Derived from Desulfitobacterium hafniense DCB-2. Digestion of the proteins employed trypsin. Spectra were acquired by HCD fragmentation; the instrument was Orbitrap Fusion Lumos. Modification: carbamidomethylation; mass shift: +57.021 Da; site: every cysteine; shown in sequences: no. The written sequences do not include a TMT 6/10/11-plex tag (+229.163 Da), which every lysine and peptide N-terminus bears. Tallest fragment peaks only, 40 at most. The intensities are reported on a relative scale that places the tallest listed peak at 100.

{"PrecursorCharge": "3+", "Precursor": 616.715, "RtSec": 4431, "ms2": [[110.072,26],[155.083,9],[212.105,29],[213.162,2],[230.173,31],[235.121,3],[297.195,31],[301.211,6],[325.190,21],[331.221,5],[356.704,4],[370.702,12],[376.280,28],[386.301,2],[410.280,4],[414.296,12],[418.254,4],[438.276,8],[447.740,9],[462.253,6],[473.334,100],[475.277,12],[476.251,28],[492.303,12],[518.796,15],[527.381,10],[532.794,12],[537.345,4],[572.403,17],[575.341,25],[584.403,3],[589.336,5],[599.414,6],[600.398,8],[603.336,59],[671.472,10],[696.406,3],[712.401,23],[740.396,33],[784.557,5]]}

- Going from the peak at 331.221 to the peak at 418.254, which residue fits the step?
  A gap of 87.033 fits serine (S), residue mass 87.032.

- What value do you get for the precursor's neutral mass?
  The calculation (m/z − 1.00728) × 3 returns 1847.123 Da.

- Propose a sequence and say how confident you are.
  TSGQHPGGIIVVPK (confidence 0.99)

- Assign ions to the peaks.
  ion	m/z
y1	376.28
y2	473.33
y3	572.40
y4	671.47
y5	784.56
b1	331.22
b2	418.25
b3	475.28
b4	603.34
b5	740.40
b5²⁺	370.70
b7²⁺	447.74
b8²⁺	476.25
b9²⁺	532.79
b10²⁺	589.34
a4	575.34
a5	712.40
internal PG	155.08
internal PGG	212.11
internal IV	213.16
internal HP	235.12
internal PGGI	325.19
internal PGGII	438.28
internal PGGIIV	537.35
Imm-H	110.07
tag ion	230.17